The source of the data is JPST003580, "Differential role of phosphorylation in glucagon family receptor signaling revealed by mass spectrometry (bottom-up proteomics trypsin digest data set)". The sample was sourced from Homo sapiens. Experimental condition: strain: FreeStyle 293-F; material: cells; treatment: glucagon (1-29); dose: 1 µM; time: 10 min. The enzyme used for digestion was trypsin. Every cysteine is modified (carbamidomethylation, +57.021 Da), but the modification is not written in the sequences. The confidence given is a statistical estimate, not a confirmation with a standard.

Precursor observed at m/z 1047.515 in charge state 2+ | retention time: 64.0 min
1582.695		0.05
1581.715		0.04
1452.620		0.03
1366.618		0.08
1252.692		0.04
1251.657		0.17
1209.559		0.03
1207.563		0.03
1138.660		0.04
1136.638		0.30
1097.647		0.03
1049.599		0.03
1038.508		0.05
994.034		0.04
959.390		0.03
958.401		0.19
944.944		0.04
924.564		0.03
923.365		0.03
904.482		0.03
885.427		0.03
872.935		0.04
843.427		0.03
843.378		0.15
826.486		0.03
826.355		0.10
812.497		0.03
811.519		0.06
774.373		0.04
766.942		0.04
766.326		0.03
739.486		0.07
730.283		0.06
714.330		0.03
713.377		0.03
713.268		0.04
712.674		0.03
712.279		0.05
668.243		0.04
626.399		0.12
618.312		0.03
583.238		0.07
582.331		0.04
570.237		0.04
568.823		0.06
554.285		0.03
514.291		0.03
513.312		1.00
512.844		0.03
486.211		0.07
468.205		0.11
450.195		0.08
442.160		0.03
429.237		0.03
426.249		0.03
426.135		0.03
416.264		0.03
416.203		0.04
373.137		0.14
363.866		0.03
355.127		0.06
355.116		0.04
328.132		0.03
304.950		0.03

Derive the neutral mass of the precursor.
2093.015 Da, from (m/z − 1.00728) × 2.

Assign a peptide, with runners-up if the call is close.
ENELDELDPDNALLPAGLR
Est. probability: 99%
Close rivals: nothing close

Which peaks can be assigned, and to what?
416.26 → y4
513.31 → y5
626.40 → y6
739.49 → y7
924.56 → y9
1136.64 → y11
568.82 → y11²⁺
1251.66 → y12
373.14 → b3
486.21 → b4
730.28 → b6
843.38 → b7
958.40 → b8
1581.72 → b14
355.13 → b3-H2O
468.21 → b4-H2O
583.24 → b5-H2O
712.28 → b6-H2O
713.27 → b6-NH3
826.36 → b7-NH3
1038.51 → precursor-H2O²⁺
442.16 → int. DPDN